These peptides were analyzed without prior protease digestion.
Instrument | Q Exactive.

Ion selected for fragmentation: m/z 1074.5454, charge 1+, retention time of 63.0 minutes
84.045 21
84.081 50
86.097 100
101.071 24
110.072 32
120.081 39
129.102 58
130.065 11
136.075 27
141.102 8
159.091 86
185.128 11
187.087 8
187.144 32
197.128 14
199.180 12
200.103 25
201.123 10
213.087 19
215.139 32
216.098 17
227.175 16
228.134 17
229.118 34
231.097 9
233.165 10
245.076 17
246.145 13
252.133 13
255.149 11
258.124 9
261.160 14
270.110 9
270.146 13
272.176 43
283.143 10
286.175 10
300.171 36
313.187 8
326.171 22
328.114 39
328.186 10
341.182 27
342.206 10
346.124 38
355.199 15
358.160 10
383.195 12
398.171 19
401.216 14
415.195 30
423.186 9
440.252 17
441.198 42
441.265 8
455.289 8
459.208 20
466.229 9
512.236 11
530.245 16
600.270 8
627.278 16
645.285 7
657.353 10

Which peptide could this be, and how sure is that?
WLDETLAQV
Estimated confidence: 99%
Also possible: n/a

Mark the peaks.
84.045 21 imm. E-H2O
84.081 50 unknown
86.097 100 imm. L/I
101.071 24 imm. Q
110.072 32 unknown
120.081 39 unknown
129.102 58 unknown
130.065 11 unknown
136.075 27 unknown
141.102 8 unknown
159.091 86 imm. W
185.128 11 unknown
187.087 8 unknown
187.144 32 unknown
197.128 14 unknown
199.180 12 unknown
200.103 25 unknown
201.123 10 unknown
213.087 19 unknown
215.139 32 unknown
216.098 17 unknown
227.175 16 unknown
228.134 17 y2-H2O+
229.118 34 unknown
231.097 9 unknown
233.165 10 unknown
245.076 17 unknown
246.145 13 y2+
252.133 13 unknown
255.149 11 unknown
258.124 9 unknown
261.160 14 unknown
270.110 9 unknown
270.146 13 unknown
272.176 43 a2+
283.143 10 unknown
286.175 10 internal-TLA
300.171 36 b2+
313.187 8 internal-LAQ
326.171 22 unknown
328.114 39 internal-DET-H2O
328.186 10 unknown
341.182 27 unknown
342.206 10 unknown
346.124 38 internal-DET
355.199 15 unknown
358.160 10 internal-LDE
383.195 12 unknown
398.171 19 unknown
401.216 14 unknown
415.195 30 b3+
423.186 9 unknown
440.252 17 unknown
441.198 42 unknown
441.265 8 unknown
455.289 8 unknown
459.208 20 internal-LDET
466.229 9 unknown
512.236 11 unknown
530.245 16 unknown
600.270 8 unknown
627.278 16 b5-H2O+
645.285 7 b5+
657.353 10 unknown

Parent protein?
Kelch-like protein 8 (KLHL8, Q9P2G9), residues 248 to 256.

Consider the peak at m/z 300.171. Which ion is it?
m/z 300.171, ion b2+, the first 2 residues (WL), charge 1+.

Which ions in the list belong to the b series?
b2, b3 and b5.